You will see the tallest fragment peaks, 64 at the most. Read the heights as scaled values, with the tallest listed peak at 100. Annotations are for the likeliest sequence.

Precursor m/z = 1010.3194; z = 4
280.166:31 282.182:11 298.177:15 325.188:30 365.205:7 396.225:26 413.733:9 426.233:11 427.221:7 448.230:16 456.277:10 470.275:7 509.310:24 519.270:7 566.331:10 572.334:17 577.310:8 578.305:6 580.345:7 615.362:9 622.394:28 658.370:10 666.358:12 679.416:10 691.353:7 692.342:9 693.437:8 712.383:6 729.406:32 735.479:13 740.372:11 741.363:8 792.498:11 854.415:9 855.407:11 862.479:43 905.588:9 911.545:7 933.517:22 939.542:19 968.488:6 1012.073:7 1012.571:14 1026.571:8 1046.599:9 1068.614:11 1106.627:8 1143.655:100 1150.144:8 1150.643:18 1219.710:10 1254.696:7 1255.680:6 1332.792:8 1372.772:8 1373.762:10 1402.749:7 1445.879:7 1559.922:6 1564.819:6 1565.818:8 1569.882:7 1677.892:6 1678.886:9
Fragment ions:
280.166 → internal-PVT-18
282.182 → internal-PLA
298.177 → internal-PVT
325.188 → internal-PVQ
396.225 → internal-PVQA
426.233 → internal-LNPT
427.221 → internal-PVTQ(deam)
448.230 → internal-PVHN
509.310 → internal-PVQAL
566.331 → b(6)
572.334 → y(11)^2+
577.310 → internal-PTHQI
615.362 → internal-PLAPVH
622.394 → internal-PVQALL
658.370 → internal-PVHNPI
666.358 → y(6)
679.416 → b(7)
740.372 → internal-PTHQIY
792.498 → b(8)
862.479 → y(8)
905.588 → b(9)
933.517 → y(9)
1046.599 → y(10)
1143.655 → y(11)
1254.696 → y(12)-18
1255.680 → y(12)-17
1569.882 → y(15)
Best candidate: AVPVQALLLNQELLLNPTHQIYPVTQ(deam)PLAPVHNPISV
Probability correct: 0.25
Alternative assignments: AVPVQALLLN(deam)QELLLNPTHQIYPVTQPLAPVHNPISV (confidence 0.20); AVPVQALLLNQELLLN(deam)PTHQIYPVTQPLAPVHNPISV (confidence 0.15); AVPVQALLLNQ(deam)ELLLNPTHQIYPVTQPLAPVHNPISV (confidence 0.15); none of these (confidence 0.25)
The fragments leave the site open.
Observed mass: 4037.248 Da

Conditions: This sample is of Homo sapiens origin. Experimental condition: material: breast milk. Fragmentation technique: HCD.